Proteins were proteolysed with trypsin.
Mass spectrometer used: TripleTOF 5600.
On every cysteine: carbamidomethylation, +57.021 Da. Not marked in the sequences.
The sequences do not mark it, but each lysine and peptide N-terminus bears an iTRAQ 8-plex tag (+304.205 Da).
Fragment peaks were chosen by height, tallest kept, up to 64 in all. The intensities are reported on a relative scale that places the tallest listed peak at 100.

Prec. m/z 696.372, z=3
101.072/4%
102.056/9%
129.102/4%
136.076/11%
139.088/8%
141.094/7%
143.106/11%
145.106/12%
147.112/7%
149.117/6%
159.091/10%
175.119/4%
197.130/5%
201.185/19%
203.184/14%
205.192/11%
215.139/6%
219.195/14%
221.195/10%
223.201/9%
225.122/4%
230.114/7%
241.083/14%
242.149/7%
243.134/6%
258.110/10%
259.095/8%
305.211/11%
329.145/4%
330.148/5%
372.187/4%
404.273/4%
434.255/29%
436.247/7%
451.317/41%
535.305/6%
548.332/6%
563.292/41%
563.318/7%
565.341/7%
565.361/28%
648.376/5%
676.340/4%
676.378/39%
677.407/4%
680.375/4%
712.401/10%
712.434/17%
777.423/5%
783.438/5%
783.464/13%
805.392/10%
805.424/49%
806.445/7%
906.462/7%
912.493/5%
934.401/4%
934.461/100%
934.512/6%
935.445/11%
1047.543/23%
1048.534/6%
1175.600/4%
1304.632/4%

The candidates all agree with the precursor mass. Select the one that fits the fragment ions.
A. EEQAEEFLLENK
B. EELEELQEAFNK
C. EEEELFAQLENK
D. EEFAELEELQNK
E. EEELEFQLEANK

Selected: B, EELEELQEAFNK. Counting the matched b and y ions gives 4 for A, 13 for B, 5 for C, 4 for D and 6 for E.

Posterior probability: 0.99
Assignments: 102.06 = imm(E) | 215.14 = internal-EL-CO | 225.12 = internal-EL-H2O | 242.15 = internal-LQ | 243.13 = internal-EL | 305.21 = tag ion | 329.15 = internal-QEA | 434.26 = b1 | 451.32 = y1 | 535.31 = a2 | 548.33 = y2-NH3 | 563.29 = b2 | 565.36 = y2 | 648.38 = a3 | 676.38 = b3 | 712.43 = y3 | 777.42 = a4 | 783.46 = y4 | 805.42 = b4 | 906.46 = a5 | 912.49 = y5 | 934.46 = b5 | 1047.54 = b6 | 1175.60 = b7 | 1304.63 = b8